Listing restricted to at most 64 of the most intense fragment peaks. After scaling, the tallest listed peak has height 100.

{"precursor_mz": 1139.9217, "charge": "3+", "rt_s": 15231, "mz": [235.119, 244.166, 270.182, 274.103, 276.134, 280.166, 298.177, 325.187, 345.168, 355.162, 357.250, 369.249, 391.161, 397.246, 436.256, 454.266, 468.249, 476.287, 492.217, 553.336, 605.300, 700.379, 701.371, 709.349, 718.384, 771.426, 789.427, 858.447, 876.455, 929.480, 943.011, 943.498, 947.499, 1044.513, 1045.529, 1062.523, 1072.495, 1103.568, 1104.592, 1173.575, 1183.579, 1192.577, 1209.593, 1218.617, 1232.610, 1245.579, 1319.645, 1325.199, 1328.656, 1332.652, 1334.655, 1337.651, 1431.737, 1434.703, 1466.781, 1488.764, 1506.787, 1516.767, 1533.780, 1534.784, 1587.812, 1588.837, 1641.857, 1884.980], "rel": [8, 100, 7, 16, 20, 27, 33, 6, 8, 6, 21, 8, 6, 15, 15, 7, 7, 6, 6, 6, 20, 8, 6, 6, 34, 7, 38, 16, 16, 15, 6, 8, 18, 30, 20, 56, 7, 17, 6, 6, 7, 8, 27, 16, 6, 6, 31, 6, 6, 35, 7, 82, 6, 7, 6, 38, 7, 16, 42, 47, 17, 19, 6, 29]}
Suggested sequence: HPQELLASADFQPVPSIVGVNNN(+0.98)EFGWLIPK - 0.75; alternatively HPQELLASADFQPVPSIVGVNN(+0.98)NEFGWLIPK - 0.20
Protein's organism: Homo sapiens
Assignments under the best match:
y2	244.166
y3	357.250
y9	1104.592
y10	1218.617
y11	1332.652
y12	1431.737
y13	1488.764
y14	1587.812
y17	1884.980
y17²⁺	943.011
b2	235.119
b4	492.217
b5	605.300
b6	718.384
b7	789.427
b8	876.455
b9	947.499
b10	1062.523
b11	1209.593
b12	1337.651
b13	1434.703
b14	1533.780
b3-H2O	345.168
b6-H2O	700.379
b6-NH3	701.371
b7-H2O	771.426
b8-H2O	858.447
b9-H2O	929.480
b10-H2O	1044.513
b11-NH3	1192.577
b12-H2O	1319.645
b13-NH3²⁺	709.349
b14-NH3	1516.767
internal IVG	270.182
internal SAD	274.103
internal FQ	276.134
internal PSI-H2O	280.166
internal PSI	298.177
internal QPV	325.187
internal PQE	355.162
internal IVGV	369.249
internal DFQ	391.161
internal VPSI	397.246
internal PSIVG	454.266
internal PQEL	468.249
internal PSIVGV	553.336
b14 isotope	1534.784

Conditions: Biological source: Homo sapiens. Sample conditions: material: colon mucosa biopsy (sigmoid); clinical group: healthy control; method: nanoLC C18, Q Exactive Plus, positive DDA, label-free. Enzymatic digestion was performed using trypsin. The fragments were produced by HCD.